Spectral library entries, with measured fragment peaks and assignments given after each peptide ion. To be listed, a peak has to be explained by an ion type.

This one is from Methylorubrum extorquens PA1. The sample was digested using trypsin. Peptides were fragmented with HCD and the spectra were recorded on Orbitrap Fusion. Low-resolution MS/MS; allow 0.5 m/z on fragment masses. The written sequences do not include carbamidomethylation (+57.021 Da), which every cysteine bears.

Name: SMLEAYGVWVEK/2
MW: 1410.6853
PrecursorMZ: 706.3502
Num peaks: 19
129.11 226 y1-H2O
191.04 626 a2
219.06 999 b2
258.09 169 y2-H2O
314.07 188 b3-H2O
332.09 278 b3
375.23 305 y3
433.14 86 a4
504.29 101 a5
561.25 283 y4
717.34 532 y6
718.48 131 y6 M+1
880.56 614 y7
951.48 823 y8
952.50 240 y8 M+1
1080.56 413 y9
1081.64 171 y9 M+1
1193.69 190 y10
1194.75 81 y10 M+1
Certainty: high, 99%

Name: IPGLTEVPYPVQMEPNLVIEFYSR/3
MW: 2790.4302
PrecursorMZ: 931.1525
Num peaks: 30
404.32 146 b8^2
425.20 254 y3
457.26 91 y7^2
534.42 394 b10^2
572.35 234 y4
573.42 84 y4 M+1
619.52 384 y10^2
647.97 103 b12^2
682.52 83 a7
701.36 386 y5
702.32 90 y5 M+1
710.46 527 b7
711.63 241 b7 M+1
713.65 89 b13^2
814.46 761 y6
815.50 159 y6 M+1
913.58 328 y7
914.56 161 y7 M+1
940.31 152 b17^2
942.64 82 a9
970.61 999 b9
971.62 525 b9 M+1
1026.56 160 y8
1027.71 92 y8 M+1
1140.70 87 y9
1166.76 140 b11
1237.67 622 y10
1238.77 305 y10 M+1
1294.82 83 b12
1497.90 87 y12
Certainty: high, 99%

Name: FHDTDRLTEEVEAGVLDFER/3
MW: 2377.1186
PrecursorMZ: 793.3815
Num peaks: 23
120.23 130 imm F
257.12 105 a2
285.12 695 b2
451.12 267 y3
452.24 105 y3 M+1
558.31 165 b9^2
622.92 999 b10^2
672.67 510 b11^2
679.43 290 y5
737.04 733 b12^2
744.58 359 y19^3
763.57 78 b13-H2O^2
772.69 250 b13^2
787.73 182 precursor-H2O^3
835.55 472 y7
836.48 131 y7 M+1
906.52 165 y8
990.38 197 y17^2
1035.60 263 y9
1036.54 151 y9 M+1
1047.79 777 y18^2
1244.68 125 b10
1245.69 119 b10 M+1
Certainty: high, 99%